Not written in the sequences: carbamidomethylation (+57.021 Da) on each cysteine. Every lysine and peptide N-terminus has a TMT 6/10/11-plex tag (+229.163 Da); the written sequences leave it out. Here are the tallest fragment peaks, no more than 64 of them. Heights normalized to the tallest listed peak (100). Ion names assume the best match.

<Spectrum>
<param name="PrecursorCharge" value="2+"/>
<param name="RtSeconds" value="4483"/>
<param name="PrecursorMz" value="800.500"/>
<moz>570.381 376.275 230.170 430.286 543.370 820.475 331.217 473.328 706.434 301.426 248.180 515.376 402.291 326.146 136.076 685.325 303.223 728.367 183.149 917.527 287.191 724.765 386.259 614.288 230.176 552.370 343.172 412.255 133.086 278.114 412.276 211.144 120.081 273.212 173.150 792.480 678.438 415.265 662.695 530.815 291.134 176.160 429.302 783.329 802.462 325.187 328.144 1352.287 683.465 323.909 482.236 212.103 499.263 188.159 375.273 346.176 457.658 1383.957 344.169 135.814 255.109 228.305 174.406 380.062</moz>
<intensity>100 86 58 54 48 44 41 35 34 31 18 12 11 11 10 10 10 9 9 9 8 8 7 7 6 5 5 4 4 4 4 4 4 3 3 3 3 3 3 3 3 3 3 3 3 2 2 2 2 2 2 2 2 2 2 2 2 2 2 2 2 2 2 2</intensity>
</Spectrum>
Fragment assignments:
376.275 → y1
473.328 → y2
570.381 → y3
683.465 → y4
331.217 → b1
430.286 → b2
543.370 → b3
706.434 → b4
820.475 → b5
917.527 → b6
552.370 → y3-H2O
412.276 → b2-H2O
802.462 → b5-H2O
303.223 → a1
402.291 → a2
515.376 → a3
678.438 → a4
792.480 → a5
183.149 → int PL-CO
211.144 → int PL
212.103 → int NP
278.114 → int YN
325.187 → int NPL
136.076 → Imm-Y
230.170 → intact tag
What it could be:
#1 TVLYNPLPPK [secure, 99%]
Chemical formula: C71[13C]8H128N14[15N]2O18
Calculated monoisotopic mass: 1598.9802 Da
Explained intensity: 75%
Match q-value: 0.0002
Protein's organism: Mus musculus
Observed mass: 1598.985 Da
Order not fixed by the main ion series: none

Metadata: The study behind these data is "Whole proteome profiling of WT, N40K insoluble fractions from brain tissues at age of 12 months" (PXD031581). Derived from Mus musculus. The sample: run type: fraction series; material: hippocampus; time: 12 months of age; extract: RIPA-insoluble fraction (8 M urea, 2% SDS); tmt mix: wild type and N40K transgenic; fraction: 30. Digestion: trypsin. Spectra were recorded on Q Exactive HF using HCD fragmentation.